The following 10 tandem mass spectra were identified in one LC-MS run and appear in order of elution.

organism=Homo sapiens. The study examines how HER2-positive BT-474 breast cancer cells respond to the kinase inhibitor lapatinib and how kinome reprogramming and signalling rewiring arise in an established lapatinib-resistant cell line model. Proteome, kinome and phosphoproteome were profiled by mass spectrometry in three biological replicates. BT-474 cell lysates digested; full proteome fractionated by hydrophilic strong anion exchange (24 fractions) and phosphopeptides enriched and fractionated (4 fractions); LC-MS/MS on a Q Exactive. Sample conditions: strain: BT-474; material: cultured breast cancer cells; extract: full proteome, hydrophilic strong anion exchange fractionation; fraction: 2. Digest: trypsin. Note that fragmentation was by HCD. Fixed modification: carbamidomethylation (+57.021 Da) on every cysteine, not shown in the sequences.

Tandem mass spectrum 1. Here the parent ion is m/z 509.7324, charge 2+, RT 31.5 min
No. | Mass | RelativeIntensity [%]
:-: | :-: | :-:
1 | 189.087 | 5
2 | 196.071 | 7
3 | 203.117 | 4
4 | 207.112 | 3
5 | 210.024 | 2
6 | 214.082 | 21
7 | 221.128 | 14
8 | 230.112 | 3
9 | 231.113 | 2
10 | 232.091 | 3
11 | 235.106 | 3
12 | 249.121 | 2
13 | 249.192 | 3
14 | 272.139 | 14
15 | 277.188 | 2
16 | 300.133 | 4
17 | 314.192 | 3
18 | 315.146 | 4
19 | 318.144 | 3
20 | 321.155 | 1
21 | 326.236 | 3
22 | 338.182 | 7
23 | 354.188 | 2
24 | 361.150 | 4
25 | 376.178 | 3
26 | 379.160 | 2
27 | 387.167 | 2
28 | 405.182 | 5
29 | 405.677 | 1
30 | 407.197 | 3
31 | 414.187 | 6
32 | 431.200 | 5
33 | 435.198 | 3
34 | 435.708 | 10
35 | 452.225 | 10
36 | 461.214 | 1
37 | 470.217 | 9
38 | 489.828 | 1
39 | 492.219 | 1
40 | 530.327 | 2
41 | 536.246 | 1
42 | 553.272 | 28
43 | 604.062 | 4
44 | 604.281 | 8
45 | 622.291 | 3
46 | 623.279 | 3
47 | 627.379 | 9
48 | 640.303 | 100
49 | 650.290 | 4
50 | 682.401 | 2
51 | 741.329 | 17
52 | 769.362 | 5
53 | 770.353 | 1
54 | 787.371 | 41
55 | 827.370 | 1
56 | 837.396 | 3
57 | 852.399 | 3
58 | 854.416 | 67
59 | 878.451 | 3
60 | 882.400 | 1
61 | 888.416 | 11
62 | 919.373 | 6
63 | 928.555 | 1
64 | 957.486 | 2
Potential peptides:
#1 [+43.0058]-STFSTNYR [99%]
Fragment annotation: 640.30 is y(5) | 787.37 is y(6) | 553.27 is y(4) | 214.08 is b(2)-H2O | 221.13 is TF-CO internal | 888.42 is y(7) | 452.23 is y(3) | 435.71 is y(7)-H2O++ | 338.18 is y(2) | 189.09 is ST internal | 769.36 is y(6)-H2O | 361.15 is b(3)-H2O | 622.29 is y(5)-H2O | 232.09 is b(2) | 235.11 is FS internal | 623.28 is y(5)-NH3 | 435.20 is y(3)-NH3 | 207.11 is FS-CO internal | 249.12 is TF internal | 231.11 is TF-H2O internal | 379.16 is b(3) | 321.16 is y(2)-NH3 | 536.25 is y(4)-NH3

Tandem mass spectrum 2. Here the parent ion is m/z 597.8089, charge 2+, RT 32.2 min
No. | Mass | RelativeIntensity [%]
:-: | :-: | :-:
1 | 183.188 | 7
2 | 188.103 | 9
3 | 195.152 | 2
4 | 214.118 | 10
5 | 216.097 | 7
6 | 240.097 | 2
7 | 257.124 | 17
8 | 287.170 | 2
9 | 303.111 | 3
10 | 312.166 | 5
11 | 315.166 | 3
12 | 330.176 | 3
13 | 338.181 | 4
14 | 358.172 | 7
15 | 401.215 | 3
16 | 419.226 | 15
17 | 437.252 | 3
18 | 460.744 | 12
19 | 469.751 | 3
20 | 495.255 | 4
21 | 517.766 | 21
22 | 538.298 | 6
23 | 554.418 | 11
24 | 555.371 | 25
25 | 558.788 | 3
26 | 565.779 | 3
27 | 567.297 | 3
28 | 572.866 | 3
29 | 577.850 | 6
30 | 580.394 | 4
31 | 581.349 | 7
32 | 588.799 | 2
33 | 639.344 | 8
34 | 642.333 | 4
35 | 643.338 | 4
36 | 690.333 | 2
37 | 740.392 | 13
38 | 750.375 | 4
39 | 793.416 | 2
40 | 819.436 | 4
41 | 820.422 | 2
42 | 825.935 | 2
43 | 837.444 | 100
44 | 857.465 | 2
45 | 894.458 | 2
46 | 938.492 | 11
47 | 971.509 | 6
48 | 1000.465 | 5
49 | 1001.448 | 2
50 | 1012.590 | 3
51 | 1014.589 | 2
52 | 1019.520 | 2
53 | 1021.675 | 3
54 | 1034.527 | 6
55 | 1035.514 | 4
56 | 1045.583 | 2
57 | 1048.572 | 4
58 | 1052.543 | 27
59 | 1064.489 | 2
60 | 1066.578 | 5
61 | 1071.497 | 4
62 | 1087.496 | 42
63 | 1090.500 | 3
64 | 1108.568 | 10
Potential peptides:
#1 [+43.0058]-VNTPTTTVYR [99%]
Fragment annotation: 837.44 is y(7) | 1052.54 is y(9) | 517.77 is y(9)-H2O++ | 257.12 is b(2) | 419.23 is y(7)++ | 740.39 is y(6) | 460.74 is y(8)-H2O++ | 938.49 is y(8) | 188.10 is NT-CO internal | 639.34 is y(5) | 358.17 is b(3) | 216.10 is NT internal | 538.30 is y(4) | 1034.53 is y(9)-H2O | 338.18 is y(2) | 1035.51 is y(9)-NH3 | 819.44 is y(7)-H2O | 437.25 is y(3) | 469.75 is y(8)++ | 330.18 is a(3) | 240.10 is b(2)-NH3 | 588.80 is prec-H2O++ | 820.42 is y(7)-NH3

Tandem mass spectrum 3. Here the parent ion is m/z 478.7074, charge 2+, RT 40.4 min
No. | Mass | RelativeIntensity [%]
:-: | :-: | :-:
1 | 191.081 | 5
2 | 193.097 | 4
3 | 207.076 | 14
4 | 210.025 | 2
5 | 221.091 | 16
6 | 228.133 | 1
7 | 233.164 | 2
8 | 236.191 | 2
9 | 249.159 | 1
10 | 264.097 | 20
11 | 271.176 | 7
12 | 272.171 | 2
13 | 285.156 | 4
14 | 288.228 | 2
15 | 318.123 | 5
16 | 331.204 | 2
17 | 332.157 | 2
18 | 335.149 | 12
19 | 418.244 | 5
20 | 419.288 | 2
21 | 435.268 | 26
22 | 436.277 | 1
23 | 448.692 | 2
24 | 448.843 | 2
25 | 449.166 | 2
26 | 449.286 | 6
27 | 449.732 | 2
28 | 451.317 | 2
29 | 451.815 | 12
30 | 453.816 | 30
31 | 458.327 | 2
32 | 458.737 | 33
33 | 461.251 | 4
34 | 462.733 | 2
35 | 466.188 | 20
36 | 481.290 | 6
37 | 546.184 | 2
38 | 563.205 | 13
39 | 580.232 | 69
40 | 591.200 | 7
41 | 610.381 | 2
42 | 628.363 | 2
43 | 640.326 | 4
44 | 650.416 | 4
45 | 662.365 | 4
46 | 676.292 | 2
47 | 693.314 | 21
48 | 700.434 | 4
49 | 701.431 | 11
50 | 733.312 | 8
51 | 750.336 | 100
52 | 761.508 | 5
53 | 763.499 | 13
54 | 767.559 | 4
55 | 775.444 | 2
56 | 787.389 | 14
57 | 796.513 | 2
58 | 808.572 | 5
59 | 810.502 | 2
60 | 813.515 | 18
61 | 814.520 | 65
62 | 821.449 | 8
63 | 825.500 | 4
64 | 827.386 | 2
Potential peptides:
#1 [+43.0058]-YGLNMCR [99%]
Fragment annotation: 750.34 is y(6) | 580.23 is y(4) | 693.31 is y(5) | 466.19 is y(3) | 264.10 is b(2) | 207.08 is b(1) | 563.21 is y(4)-NH3 | 335.15 is y(2) | 733.31 is y(6)-NH3 | 318.12 is y(2)-NH3 | 285.16 is GLN internal | 449.17 is y(3)-NH3 | 676.29 is y(5)-NH3 | 228.13 is LN internal

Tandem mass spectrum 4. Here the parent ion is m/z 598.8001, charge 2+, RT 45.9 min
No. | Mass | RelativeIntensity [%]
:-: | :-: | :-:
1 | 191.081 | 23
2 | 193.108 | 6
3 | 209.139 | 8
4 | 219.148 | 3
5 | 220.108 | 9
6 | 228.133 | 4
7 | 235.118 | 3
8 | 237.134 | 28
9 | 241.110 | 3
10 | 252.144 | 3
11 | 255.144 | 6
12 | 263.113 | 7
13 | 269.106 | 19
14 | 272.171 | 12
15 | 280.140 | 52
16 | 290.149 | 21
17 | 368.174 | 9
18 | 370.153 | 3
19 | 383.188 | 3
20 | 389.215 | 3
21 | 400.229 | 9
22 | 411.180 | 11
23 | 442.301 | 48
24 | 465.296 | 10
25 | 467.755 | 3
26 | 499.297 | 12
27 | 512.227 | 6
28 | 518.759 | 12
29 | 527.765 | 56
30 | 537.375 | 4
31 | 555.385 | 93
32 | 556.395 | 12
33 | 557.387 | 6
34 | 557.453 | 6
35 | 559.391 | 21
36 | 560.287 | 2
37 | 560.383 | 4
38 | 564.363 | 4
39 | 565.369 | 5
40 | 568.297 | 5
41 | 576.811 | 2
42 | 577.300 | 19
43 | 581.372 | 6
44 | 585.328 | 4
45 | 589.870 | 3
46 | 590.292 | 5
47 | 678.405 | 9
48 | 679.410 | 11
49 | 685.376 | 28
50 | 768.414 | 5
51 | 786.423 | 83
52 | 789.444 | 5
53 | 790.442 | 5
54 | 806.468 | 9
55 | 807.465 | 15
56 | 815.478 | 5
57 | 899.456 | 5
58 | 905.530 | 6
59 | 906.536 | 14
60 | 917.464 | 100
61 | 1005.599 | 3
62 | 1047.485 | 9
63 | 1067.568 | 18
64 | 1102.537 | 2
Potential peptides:
#1 [+43.0058]-VHMTWVQPR [99%]
Fragment annotation: 917.46 is y(7) | 786.42 is y(6) | 527.77 is y(8)++ | 280.14 is b(2) | 685.38 is y(5) | 269.11 is HM internal | 518.76 is y(8)-H2O++ | 272.17 is y(2) | 499.30 is y(4) | 411.18 is b(3) | 400.23 is y(3) | 512.23 is b(4) | 255.14 is y(2)-NH3 | 590.29 is prec-NH3++ | 768.41 is y(6)-H2O | 899.46 is y(7)-H2O | 228.13 is VQ internal | 241.11 is HM-CO internal | 370.15 is HMT internal | 252.14 is a(2) | 383.19 is a(3)

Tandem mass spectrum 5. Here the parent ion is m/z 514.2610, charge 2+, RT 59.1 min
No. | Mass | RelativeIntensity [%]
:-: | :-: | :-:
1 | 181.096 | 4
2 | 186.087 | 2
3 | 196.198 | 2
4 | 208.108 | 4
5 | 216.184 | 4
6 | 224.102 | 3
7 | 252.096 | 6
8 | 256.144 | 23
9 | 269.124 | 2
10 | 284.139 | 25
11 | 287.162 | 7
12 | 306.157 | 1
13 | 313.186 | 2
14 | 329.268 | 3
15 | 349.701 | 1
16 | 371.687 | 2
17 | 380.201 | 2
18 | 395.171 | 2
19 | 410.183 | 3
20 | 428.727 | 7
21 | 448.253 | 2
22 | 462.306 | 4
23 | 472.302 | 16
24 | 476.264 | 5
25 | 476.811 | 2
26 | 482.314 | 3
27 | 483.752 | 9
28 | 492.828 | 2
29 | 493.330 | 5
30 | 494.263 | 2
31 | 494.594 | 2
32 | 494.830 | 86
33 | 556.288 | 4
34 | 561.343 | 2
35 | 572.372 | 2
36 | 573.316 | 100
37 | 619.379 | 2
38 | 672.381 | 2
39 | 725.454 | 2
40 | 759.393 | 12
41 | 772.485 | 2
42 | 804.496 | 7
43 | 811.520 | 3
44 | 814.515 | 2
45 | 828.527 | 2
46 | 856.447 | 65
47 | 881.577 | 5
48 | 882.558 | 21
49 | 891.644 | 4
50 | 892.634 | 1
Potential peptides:
#1 [+43.0058]-QPWPGIMR [99%]
Fragment annotation: 573.32 is y(5) | 856.45 is y(7) | 284.14 is PW internal | 256.14 is PW-CO internal | 759.39 is y(6) | 287.16 is y(5)++ | 428.73 is y(7)++ | 252.10 is b(2)-NH3 | 476.26 is y(4) | 556.29 is y(5)-NH3 | 380.20 is y(6)++ | 269.12 is b(2) | 371.69 is y(6)-NH3++ | 306.16 is y(2)

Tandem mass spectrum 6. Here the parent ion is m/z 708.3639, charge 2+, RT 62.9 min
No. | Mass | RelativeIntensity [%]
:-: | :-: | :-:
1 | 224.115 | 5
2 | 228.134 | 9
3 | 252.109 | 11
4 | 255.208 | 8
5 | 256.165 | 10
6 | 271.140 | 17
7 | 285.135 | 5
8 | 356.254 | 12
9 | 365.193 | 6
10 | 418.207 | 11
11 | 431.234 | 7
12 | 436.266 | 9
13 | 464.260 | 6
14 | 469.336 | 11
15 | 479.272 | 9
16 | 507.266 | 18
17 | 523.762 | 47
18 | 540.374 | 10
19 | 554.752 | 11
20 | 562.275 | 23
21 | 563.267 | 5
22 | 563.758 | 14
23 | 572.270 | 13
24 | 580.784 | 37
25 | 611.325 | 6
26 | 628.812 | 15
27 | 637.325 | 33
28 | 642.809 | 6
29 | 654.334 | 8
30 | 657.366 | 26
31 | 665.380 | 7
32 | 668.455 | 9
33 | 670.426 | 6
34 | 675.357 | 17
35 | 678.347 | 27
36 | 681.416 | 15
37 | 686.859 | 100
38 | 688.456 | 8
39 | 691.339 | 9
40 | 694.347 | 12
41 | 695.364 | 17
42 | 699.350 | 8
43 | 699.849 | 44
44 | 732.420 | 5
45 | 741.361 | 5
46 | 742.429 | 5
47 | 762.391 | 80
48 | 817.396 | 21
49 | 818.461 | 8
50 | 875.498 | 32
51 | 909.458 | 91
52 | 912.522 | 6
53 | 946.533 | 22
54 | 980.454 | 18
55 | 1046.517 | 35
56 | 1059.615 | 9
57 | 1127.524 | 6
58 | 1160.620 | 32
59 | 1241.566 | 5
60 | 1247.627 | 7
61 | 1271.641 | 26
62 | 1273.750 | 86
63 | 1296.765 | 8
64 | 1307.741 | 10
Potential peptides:
#1 [+43.0058]-VLNHFSIMQQR [99%]
Fragment annotation: 909.46 is y(7) | 762.39 is y(6) | 523.76 is y(8)++ | 699.85 is prec-NH3++ | 580.78 is y(9)++ | 1046.52 is y(8) | 637.33 is y(10)++ | 562.28 is y(4) | 507.27 is b(4) | 675.36 is y(5) | 628.81 is y(10)-NH3++ | 572.27 is y(9)-NH3++ | 252.11 is NH internal | 256.17 is b(2) | 479.27 is a(4) | 228.13 is LN internal | 654.33 is b(5) | 431.23 is y(3) | 365.19 is LNH internal | 224.12 is NH-CO internal | 285.14 is HF internal | 741.36 is b(6)

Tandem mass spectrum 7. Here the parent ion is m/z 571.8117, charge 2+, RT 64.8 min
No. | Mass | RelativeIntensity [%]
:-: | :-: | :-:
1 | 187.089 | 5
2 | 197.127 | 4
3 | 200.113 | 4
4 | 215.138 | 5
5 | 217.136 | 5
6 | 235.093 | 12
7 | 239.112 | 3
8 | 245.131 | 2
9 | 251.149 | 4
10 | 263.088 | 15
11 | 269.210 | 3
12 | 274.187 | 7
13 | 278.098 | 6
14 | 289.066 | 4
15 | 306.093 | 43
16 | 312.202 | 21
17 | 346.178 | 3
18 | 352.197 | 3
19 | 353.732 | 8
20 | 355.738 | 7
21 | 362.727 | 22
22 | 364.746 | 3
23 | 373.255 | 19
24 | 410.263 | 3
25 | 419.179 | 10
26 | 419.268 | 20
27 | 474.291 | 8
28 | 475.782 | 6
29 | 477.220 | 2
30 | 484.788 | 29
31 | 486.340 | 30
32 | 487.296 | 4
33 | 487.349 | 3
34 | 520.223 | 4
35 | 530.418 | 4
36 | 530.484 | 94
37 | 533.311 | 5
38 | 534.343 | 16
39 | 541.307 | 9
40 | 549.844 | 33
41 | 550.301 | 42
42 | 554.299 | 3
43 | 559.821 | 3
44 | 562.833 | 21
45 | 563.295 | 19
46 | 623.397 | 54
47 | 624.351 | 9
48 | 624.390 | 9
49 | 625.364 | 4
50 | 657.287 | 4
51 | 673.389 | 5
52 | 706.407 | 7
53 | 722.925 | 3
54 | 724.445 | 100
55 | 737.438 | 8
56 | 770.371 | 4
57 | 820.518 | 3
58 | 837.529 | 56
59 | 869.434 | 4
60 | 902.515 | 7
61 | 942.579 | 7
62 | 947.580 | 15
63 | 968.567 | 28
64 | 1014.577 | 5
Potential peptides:
#1 [+43.0058]-MMLTHLVVR [99%]
Fragment annotation: 724.45 is y(6) | 837.53 is y(7) | 623.40 is y(5) | 306.09 is b(2) | 486.34 is y(4) | 484.79 is y(8)++ | 968.57 is y(8) | 362.73 is y(6)++ | 312.20 is y(5)++ | 419.27 is y(7)++ | 373.26 is y(3) | 563.30 is prec-NH3++ | 419.18 is b(3) | 274.19 is y(2) | 475.78 is y(8)-H2O++ | 278.10 is a(2) | 215.14 is LT internal | 217.14 is ML-CO internal | 770.37 is b(6) | 869.43 is b(7) | 520.22 is b(4) | 657.29 is b(5) | 197.13 is LT-H2O internal | 251.15 is HL internal | 346.18 is MLT internal | 239.11 is TH internal | 352.20 is LTH internal | 410.26 is y(7)-H2O++ | 245.13 is ML internal

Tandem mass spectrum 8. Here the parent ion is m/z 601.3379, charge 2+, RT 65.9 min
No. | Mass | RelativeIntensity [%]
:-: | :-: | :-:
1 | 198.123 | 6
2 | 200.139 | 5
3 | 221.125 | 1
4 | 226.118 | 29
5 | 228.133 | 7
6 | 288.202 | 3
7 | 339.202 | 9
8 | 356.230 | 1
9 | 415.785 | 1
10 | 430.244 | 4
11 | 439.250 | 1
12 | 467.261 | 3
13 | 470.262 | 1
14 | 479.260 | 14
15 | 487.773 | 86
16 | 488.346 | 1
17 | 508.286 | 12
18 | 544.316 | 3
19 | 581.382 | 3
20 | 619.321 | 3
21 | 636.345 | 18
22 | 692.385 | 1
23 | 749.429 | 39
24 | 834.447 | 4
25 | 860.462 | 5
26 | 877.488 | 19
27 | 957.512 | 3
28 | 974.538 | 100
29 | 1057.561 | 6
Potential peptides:
#1 [+43.0058]-AIPQLQGYLR [99%]
Fragment annotation: 974.54 is y(8) | 487.77 is y(8)++ | 749.43 is y(6) | 226.12 is PQ internal | 877.49 is y(7) | 636.35 is y(5) | 479.26 is y(8)-NH3++ | 508.29 is y(4) | 339.20 is IPQ internal | 228.13 is b(2) | 198.12 is PQ-CO internal | 860.46 is y(7)-NH3 | 200.14 is a(2) | 467.26 is PQLQ internal | 544.32 is y(9)++ | 288.20 is y(2) | 957.51 is y(8)-NH3 | 619.32 is y(5)-NH3 | 439.25 is y(7)++

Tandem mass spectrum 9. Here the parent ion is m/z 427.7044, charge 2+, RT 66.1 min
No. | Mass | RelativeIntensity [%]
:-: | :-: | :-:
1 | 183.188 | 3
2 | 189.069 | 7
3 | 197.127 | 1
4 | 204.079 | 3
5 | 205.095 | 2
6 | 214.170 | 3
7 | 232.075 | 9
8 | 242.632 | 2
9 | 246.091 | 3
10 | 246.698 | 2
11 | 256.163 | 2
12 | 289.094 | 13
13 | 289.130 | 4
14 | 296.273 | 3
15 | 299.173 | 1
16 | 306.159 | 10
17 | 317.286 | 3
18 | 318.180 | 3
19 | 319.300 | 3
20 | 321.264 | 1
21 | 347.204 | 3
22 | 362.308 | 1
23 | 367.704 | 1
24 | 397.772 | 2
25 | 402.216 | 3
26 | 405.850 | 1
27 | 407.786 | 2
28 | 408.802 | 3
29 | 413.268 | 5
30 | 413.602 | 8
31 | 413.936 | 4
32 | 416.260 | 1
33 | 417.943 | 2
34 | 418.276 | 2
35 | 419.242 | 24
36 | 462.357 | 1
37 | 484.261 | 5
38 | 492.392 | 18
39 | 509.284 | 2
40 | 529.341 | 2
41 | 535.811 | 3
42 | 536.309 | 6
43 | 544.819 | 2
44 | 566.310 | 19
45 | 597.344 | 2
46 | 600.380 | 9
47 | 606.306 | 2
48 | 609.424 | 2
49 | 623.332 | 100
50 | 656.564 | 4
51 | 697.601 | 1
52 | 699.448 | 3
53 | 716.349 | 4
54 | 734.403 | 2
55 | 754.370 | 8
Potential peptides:
#1 [+43.0058]-GMGFLMR [99%]
Fragment annotation: 623.33 is y(5) | 419.24 is y(3) | 566.31 is y(4) | 289.09 is b(3) | 306.16 is y(2) | 232.08 is b(2) | 754.37 is y(6) | 189.07 is MG internal | 289.13 is y(2)-NH3 | 318.18 is GFL internal | 204.08 is a(2) | 402.22 is y(3)-NH3 | 205.10 is GF internal | 606.31 is y(5)-NH3

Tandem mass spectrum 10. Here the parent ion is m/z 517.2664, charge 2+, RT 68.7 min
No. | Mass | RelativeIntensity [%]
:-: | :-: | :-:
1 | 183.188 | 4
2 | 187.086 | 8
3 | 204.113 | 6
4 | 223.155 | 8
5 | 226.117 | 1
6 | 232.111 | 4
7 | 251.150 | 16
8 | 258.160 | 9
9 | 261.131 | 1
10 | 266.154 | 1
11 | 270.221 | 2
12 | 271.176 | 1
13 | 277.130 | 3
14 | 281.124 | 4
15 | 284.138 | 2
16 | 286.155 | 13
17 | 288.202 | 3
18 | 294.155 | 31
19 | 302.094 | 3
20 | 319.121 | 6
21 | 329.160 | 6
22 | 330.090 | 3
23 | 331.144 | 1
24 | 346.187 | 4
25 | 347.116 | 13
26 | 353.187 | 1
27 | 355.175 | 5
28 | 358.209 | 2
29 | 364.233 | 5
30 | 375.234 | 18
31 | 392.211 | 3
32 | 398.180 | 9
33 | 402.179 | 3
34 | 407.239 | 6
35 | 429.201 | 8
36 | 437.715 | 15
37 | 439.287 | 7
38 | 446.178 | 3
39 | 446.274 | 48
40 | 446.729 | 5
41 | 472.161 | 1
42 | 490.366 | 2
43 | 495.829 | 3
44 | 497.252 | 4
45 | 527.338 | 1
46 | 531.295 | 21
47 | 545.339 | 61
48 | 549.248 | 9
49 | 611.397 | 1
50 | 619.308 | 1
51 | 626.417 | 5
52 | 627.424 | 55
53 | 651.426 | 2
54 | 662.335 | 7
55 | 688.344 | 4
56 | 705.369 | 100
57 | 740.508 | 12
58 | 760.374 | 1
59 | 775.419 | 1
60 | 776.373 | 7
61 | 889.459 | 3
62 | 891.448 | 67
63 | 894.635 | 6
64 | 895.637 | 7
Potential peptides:
#1 [+43.0058]-VWCVASLR [99%]
Fragment annotation: 705.37 is y(6) | 891.45 is y(7) | 545.34 is y(5) | 446.27 is y(4) | 375.23 is y(3) | 437.72 is y(7)-NH3++ | 347.12 is WC internal | 319.12 is WC-CO internal | 329.16 is b(2) | 688.34 is y(6)-NH3 | 288.20 is y(2) | 358.21 is y(3)-NH3 | 331.14 is CVA internal | 271.18 is y(2)-NH3 | 353.19 is y(6)++